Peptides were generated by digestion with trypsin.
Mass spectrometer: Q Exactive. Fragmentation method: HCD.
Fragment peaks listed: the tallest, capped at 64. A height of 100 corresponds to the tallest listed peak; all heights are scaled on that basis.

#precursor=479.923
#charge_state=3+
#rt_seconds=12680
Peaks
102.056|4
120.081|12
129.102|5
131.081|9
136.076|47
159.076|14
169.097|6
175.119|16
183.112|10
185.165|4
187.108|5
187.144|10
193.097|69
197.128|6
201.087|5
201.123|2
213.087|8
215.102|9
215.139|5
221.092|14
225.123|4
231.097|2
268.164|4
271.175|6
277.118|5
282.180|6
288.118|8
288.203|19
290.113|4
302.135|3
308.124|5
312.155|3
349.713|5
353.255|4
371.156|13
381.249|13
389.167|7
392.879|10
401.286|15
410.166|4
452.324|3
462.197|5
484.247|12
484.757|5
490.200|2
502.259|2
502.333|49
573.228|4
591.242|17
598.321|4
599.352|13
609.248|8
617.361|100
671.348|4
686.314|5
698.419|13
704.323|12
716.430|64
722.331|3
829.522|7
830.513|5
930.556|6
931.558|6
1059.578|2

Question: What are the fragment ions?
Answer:
- 175.12: y1 +R
- 288.20: y2 +L
- 401.29: y3 +I
- 502.33: y4 +T
- 617.36: y5 +D
- 716.43: y6 +V
- 829.52: y7 +I
- 930.56: y8 +T
- 221.09: b2 +GY
- 308.12: b3 +S
- 609.25: b6 +AET
- 722.33: b7 +I
- 271.18: y2-17
- 599.35: y5-18
- 698.42: y6-18
- 349.71: y6-18^2
- 290.11: b3-18
- 490.20: b5-18
- 591.24: b6-18
- 704.32: b7-18
- 193.10: a2
- 131.08: internal-SA-28
- 159.08: internal-SA
- 187.11: internal-VD-28
- 187.14: internal-TI-28
- 197.13: internal-TI-18
- 201.09: internal-AE
- 213.09: internal-ET-18
- 215.10: internal-VD
- 215.14: internal-TI
- 231.10: internal-ET
- 288.12: internal-SAE
- 302.14: internal-AET
- 389.17: internal-SAET
- 102.06: immonium E
- 136.08: immonium Y
- 830.51: y7+i
- 931.56: y8+i

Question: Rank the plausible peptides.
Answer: GYSAETIVDTILR, secure, 99%